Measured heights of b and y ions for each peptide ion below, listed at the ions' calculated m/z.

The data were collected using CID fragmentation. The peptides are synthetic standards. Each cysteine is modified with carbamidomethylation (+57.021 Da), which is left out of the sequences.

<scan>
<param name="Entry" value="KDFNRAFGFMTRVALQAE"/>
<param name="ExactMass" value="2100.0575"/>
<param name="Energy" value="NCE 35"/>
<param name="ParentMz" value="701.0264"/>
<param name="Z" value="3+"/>
<mass_to_charge>219.098 347.156 366.693 391.198 440.227 444.251 460.240 468.738 505.241 509.771 531.277 542.272 583.305 607.792 630.346 658.316 661.342 685.350 720.869 732.379 736.367 785.901 786.447 798.919 821.420 855.941 877.962 879.447 887.495 929.475 936.469 941.991 977.509 986.989 1018.535 1165.603 1222.625</mass_to_charge>
<i>400 300 100 200 200 100 400 100 200 200 200 500 100 400 400 600 200 500 100 100 500 600 800 300 2800 1300 5097 1800 500 1300 200 9999 6298 3899 200 100 100</i>
<label>"y(2)" "y(3)" "b(6)(2+)" "b(3)" "b(7)(2+)" "y(8)(2+)" "y(4)" "b(8)(2+)" "b(4)" "y(9)(2+)" "y(5)" "b(9)(2+)" "y(10)(2+)" "b(10)(2+)" "y(6)" "b(11)(2+)" "b(5)" "y(12)(2+)" "y(13)(2+)" "b(6)" "b(12)(2+)" "b(13)(2+)" "y(7)" "y(14)(2+)" "b(14)(2+)" "y(15)(2+)" "b(15)(2+)" "b(7)" "y(8)" "y(16)(2+)" "b(8)" "b(16)(2+)" "b(17)(2+)" "y(17)(2+)" "y(9)" "y(10)" "y(11)"</label>
</scan>

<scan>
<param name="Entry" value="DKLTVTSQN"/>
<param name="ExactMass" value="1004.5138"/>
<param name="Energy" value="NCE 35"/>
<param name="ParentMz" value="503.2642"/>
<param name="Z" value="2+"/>
<mass_to_charge>244.129 261.119 329.692 348.151 357.213 437.237 445.751 449.199 458.261 548.267 557.329 649.315 658.377 745.409 762.399 873.468 890.494</mass_to_charge>
<i>1000 800 100 2199 1300 500 800 8798 3000 3000 9999 1400 3000 700 1800 1999 200</i>
<label>"b(2)" "y(2)" "b(6)(2+)" "y(3)" "b(3)" "b(8)(2+)" "y(8)(2+)" "y(4)" "b(4)" "y(5)" "b(5)" "y(6)" "b(6)" "b(7)" "y(7)" "b(8)" "y(8)"</label>
</scan>

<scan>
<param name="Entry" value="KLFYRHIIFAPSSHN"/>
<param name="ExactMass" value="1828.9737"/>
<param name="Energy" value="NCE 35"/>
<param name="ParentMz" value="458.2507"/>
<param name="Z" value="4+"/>
<mass_to_charge>242.186 271.122 306.640 357.152 357.887 380.175 406.910 423.243 430.589 436.717 444.184 479.785 481.249 491.950 536.327 541.237 561.788 566.647 567.967 609.861 612.274 645.380 759.342</mass_to_charge>
<i>100 3401 300 200 1400 400 1999 200 9999 200 800 700 100 200 1999 2800 300 1300 200 3501 200 7001 300</i>
<label>"b(2)" "y(5)(2+)" "y(6)(2+)" "y(3)" "b(8)(3+)" "y(7)(2+)" "b(9)(3+)" "b(6)(2+)" "b(10)(3+)" "y(8)(2+)" "y(4)" "b(7)(2+)" "y(12)(3+)" "b(12)(3+)" "b(8)(2+)" "y(5)" "y(10)(2+)" "b(14)(3+)" "y(14)(3+)" "b(9)(2+)" "y(6)" "b(10)(2+)" "y(7)"</label>
</scan>

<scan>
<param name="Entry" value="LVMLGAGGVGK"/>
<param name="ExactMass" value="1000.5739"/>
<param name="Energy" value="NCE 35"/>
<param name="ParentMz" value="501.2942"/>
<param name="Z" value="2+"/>
<mass_to_charge>204.134 213.160 303.203 344.200 360.224 395.218 417.246 444.752 457.284 488.283 514.306 545.304 585.343 642.364 658.388 699.386 789.429 798.454 855.476 888.497</mass_to_charge>
<i>500 2900 100 1800 300 2600 1100 1800 2400 900 400 6801 700 300 2900 100 9999 900 300 400</i>
<label>"y(2)" "b(2)" "y(3)" "b(3)" "y(4)" "y(9)(2+)" "y(5)" "y(10)(2+)" "b(4)" "y(6)" "b(5)" "y(7)" "b(6)" "b(7)" "y(8)" "b(8)" "y(9)" "b(9)" "b(10)" "y(10)"</label>
</scan>

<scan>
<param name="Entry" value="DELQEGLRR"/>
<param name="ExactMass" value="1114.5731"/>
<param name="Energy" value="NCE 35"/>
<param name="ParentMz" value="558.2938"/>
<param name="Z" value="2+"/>
<mass_to_charge>175.119 245.077 358.161 379.717 436.259 501.326 615.262 630.368 941.469</mass_to_charge>
<i>400 400 200 100 3000 9999 200 200 700</i>
<label>"y(1)" "b(2)" "b(3)" "y(6)(2+)" "y(7)(2+)" "y(4)" "b(5)" "y(5)" "b(8)"</label>
</scan>

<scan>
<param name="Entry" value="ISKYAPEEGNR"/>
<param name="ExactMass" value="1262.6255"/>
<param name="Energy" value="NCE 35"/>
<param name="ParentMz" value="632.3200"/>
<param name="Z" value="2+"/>
<mass_to_charge>329.218 330.689 346.183 459.732 475.226 492.282 532.262 545.264 563.319 575.778 604.269 701.321 772.358 789.414 918.457 935.422 1063.517</mass_to_charge>
<i>1000 100 1100 400 1000 3401 6000 1300 3401 3401 600 9999 7900 300 800 7001 400</i>
<label>"b(3)" "b(6)(2+)" "y(3)" "b(8)(2+)" "y(4)" "b(4)" "y(9)(2+)" "b(10)(2+)" "b(5)" "y(10)(2+)" "y(5)" "y(6)" "y(7)" "b(7)" "b(8)" "y(8)" "y(9)"</label>
</scan>

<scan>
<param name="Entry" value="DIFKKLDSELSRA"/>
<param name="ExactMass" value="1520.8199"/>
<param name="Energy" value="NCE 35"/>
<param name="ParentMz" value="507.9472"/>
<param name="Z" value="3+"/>
<mass_to_charge>229.118 246.156 316.692 331.677 333.188 373.234 376.187 430.747 445.733 446.272 474.263 538.785 573.828 575.315 595.327 632.377 638.843 647.362 662.347 745.461 777.374 860.488 890.458 1018.553</mass_to_charge>
<i>1200 100 100 300 1300 400 200 2500 200 3300 200 200 3000 1300 200 1600 1999 9999 3501 300 1000 300 700 600</i>
<label>"b(2)" "y(2)" "b(5)(2+)" "y(6)(2+)" "y(3)" "b(6)(2+)" "b(3)" "b(7)(2+)" "y(8)(2+)" "y(4)" "b(8)(2+)" "b(9)(2+)" "y(10)(2+)" "y(5)" "b(10)(2+)" "b(5)" "b(11)(2+)" "y(11)(2+)" "y(6)" "b(6)" "y(7)" "b(7)" "y(8)" "y(9)"</label>
</scan>

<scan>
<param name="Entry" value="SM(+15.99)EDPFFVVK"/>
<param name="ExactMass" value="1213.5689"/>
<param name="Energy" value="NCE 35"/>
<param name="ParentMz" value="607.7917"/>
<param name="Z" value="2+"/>
<mass_to_charge>235.075 246.181 345.250 364.117 368.723 426.237 479.144 490.758 492.318 564.276 576.197 639.386 723.265 736.439 851.466 870.334 969.402 980.509 1068.471 1127.544</mass_to_charge>
<i>2700 3100 2199 1300 100 200 3701 200 1700 4199 5600 400 900 9999 3798 2400 5698 8798 2800 200</i>
<label>"b(2)" "y(2)" "y(3)" "b(3)" "y(6)(2+)" "y(7)(2+)" "b(4)" "y(8)(2+)" "y(4)" "y(9)(2+)" "b(5)" "y(5)" "b(6)" "y(6)" "y(7)" "b(7)" "b(8)" "y(8)" "b(9)" "y(9)"</label>
</scan>

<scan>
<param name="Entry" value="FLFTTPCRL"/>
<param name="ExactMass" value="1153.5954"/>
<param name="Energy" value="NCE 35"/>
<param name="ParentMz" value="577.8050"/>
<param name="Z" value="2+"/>
<mass_to_charge>261.160 288.203 408.228 447.729 448.234 504.271 509.276 512.258 545.286 610.324 646.334 747.382 867.407 894.450</mass_to_charge>
<i>2900 200 1500 2199 500 300 1200 1400 9999 1700 3401 4399 100 6498</i>
<label>"b(2)" "y(2)" "b(3)" "y(7)(2+)" "y(3)" "y(8)(2+)" "b(4)" "b(8)(2+)" "y(4)" "b(5)" "y(5)" "y(6)" "b(7)" "y(7)"</label>
</scan>

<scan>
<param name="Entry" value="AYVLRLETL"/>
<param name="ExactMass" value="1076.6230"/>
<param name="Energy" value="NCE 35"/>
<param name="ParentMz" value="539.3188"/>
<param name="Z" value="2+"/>
<mass_to_charge>233.150 235.108 334.176 362.192 422.269 423.248 447.260 473.771 475.276 503.800 603.361 631.377 716.445 744.461 843.530 845.488 946.536</mass_to_charge>
<i>5258 3462 2820 384 2051 384 897 6410 1025 256 2179 2563 1538 5000 6152 9999 2693</i>
<label>"y(2)" "b(2)" "b(3)" "y(3)" "y(7)(2+)" "b(7)(2+)" "b(4)" "b(8)(2+)" "y(4)" "y(8)(2+)" "b(5)" "y(5)" "b(6)" "y(6)" "y(7)" "b(7)" "b(8)"</label>
</scan>

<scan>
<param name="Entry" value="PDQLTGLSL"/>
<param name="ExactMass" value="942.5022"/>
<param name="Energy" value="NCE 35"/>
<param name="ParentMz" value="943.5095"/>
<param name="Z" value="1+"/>
<mass_to_charge>341.146 454.230 490.287 555.277 603.371 612.299 725.383 731.430 812.415</mass_to_charge>
<i>1999 1500 500 1600 500 1400 9999 500 5097</i>
<label>"b(3)" "b(4)" "y(5)" "b(5)" "y(6)" "b(6)" "b(7)" "y(7)" "b(8)"</label>
</scan>

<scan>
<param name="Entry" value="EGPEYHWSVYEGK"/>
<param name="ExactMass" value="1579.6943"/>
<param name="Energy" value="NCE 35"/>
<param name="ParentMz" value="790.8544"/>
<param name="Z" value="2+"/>
<mass_to_charge>333.177 496.240 584.775 595.309 682.341 697.822 713.289 726.333 868.420 899.368 1005.479 1085.469 1168.542 1248.532 1377.575 1434.596</mass_to_charge>
<i>714 3571 2856 1428 5712 7143 2856 9999 9286 2142 9999 2142 4284 2142 3571 1428</i>
<label>"y(3)" "y(4)" "y(9)(2+)" "y(5)" "y(6)" "y(11)(2+)" "b(6)" "y(12)(2+)" "y(7)" "b(7)" "y(8)" "b(9)" "y(9)" "b(10)" "b(11)" "b(12)"</label>
</scan>

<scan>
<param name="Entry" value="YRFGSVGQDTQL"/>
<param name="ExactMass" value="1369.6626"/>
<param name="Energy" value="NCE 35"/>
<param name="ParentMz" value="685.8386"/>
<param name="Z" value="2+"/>
<mass_to_charge>260.160 320.172 361.208 448.225 467.240 476.235 505.738 524.262 556.262 604.294 611.294 620.291 661.315 710.362 760.384 767.383 847.416 895.442 904.437 1010.469 1051.505 1111.517 1239.575</mass_to_charge>
<i>700 1899 700 200 500 500 300 1000 2199 500 9999 9901 1800 6000 1000 1100 500 3701 300 2800 2500 2600 100</i>
<label>"y(2)" "b(2)" "y(3)" "b(8)(2+)" "b(3)" "y(4)" "b(9)(2+)" "b(4)" "b(10)(2+)" "y(5)" "b(5)" "b(11)(2+)" "y(6)" "b(6)" "y(7)" "b(7)" "y(8)" "b(8)" "y(9)" "b(9)" "y(10)" "b(10)" "b(11)"</label>
</scan>